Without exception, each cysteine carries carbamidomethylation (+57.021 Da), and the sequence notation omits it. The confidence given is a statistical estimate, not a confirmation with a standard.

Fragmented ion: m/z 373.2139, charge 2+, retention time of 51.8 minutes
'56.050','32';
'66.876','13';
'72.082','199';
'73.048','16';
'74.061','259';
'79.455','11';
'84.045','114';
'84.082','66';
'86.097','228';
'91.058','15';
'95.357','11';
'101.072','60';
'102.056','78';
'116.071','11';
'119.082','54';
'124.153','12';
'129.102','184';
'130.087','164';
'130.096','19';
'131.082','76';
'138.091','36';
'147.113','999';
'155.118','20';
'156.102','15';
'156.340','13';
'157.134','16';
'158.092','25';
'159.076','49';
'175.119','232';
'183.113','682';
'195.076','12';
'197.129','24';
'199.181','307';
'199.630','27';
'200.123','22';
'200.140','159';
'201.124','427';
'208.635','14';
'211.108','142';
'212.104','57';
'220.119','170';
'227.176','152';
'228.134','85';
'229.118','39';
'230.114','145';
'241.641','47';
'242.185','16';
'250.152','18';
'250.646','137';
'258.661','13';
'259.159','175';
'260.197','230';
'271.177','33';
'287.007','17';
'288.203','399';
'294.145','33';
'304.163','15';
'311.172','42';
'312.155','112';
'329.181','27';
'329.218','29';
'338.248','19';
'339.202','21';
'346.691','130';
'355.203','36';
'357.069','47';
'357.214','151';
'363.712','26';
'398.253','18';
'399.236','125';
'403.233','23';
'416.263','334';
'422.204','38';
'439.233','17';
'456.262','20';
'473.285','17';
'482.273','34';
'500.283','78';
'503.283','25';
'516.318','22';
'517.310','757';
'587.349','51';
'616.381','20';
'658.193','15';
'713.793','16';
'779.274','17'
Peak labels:
- y1, 175.119
- immonium L/I, 86.097
- immonium V, 72.082
- b3, 230.114
- immonium E-H2O, 84.045
- immonium E, 102.056
- a2, 131.082
- b3-H2O, 212.104
- y5, 587.349
- b2, 159.076
- y1-NH3, 158.092
- y3, 403.233
- y4, 516.318
- y2, 304.163
- y4++, 258.661
Interpretation: SAALVER
Confidence in the match: very likely, 90%
Matched intensity: 15%; Backbone bonds with an ion: 5 of 6; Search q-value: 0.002; Protein match: Nucleolar protein 9 (NOP9, P47077); Protein positions: 153-159; Residues whose order the peaks leave open: S1-A2

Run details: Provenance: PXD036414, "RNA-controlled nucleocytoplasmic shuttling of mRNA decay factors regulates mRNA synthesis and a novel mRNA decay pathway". Derived from Saccharomyces cerevisiae. Enzymatic digestion was performed using trypsin. Data were collected with HCD fragmentation on Q Exactive.